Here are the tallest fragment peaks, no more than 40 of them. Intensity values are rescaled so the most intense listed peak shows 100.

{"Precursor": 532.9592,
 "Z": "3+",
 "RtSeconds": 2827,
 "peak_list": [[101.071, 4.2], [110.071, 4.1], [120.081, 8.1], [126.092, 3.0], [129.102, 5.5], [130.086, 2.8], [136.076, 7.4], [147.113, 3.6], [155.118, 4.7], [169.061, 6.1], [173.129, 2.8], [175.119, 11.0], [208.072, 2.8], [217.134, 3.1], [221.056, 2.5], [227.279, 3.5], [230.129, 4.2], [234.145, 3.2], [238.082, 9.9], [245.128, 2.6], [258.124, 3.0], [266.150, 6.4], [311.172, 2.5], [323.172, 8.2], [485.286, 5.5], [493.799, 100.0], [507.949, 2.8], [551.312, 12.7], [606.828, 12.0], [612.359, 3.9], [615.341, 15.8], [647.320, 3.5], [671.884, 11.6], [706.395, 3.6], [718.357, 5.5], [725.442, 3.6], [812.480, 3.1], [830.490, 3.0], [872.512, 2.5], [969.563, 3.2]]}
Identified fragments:
m/z 101.07: Q immonium
m/z 120.08: F immonium
m/z 169.06: b2-NH3
m/z 175.12: y1
m/z 217.13: int(PF-CO)
m/z 238.08: b3-NH3
m/z 245.13: int(PF)
m/z 311.17: int(QS(-18.01)L)
m/z 485.29: y8-NH3^2+
m/z 493.80: y8^2+
m/z 551.31: y9^2+
m/z 606.83: y10-NH3^2+
m/z 612.36: y5-NH3
m/z 615.34: y10^2+
m/z 671.88: y11^2+
m/z 706.40: y12^2+
m/z 725.44: y6-NH3
m/z 872.51: y7-NH3
m/z 969.56: y8-NH3
Candidates, best first:
* GQS(-18.01)LQDPFLNALRR [0.40]
* something unlisted [0.60]
Precursor neutral mass: 1595.856 Da

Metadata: The proteins had been digested by trypsin. Fragmentation | HCD.